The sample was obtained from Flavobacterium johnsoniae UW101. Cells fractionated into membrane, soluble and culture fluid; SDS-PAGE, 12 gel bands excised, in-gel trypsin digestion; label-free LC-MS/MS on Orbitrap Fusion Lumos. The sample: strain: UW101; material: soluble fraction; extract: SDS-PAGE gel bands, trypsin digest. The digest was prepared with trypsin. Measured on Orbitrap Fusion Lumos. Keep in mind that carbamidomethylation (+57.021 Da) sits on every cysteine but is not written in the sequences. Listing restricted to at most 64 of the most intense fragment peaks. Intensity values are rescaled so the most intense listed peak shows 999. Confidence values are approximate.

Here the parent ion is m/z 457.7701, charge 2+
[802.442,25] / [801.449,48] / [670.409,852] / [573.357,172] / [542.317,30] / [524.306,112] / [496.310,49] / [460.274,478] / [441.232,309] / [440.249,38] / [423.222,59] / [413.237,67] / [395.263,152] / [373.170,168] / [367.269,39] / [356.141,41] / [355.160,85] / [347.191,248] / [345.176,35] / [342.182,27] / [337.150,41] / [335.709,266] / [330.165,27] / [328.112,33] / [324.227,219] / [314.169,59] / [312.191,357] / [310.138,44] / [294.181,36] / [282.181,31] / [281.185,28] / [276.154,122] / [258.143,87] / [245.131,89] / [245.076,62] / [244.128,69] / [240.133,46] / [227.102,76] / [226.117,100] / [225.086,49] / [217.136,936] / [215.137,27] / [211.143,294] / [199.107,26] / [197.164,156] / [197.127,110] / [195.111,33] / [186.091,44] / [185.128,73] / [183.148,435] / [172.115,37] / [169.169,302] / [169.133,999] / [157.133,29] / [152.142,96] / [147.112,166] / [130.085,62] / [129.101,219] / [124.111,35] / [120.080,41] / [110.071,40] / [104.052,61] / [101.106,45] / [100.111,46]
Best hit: IMPILAEK (99%)
Theoretical neutral mass: 913.5307 Da
Error: -5.5 ppm
Explained intensity: 48%
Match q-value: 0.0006
Neutral mass: 913.526 Da
Order not fixed by the main ion series: none
Peak assignments: 147.112 [y1]; 276.154 [y2]; 347.191 [y3]; 460.274 [y4]; 573.357 [y5]; 670.409 [y6]; 335.709 [y6^2]; 801.449 [y7]; 245.131 [b2]; 342.182 [b3]; 129.101 [y1-H2O]; 130.085 [y1-NH3]; 258.143 [y2-H2O]; 330.165 [y3-NH3]; 217.136 [a2]; 314.169 [int(LAE)]; 324.227 [int(PIL)]; 395.263 [int(PILA)]; 524.306 [int(PILAE)]; 101.106 [immonium K]; 104.052 [immonium M]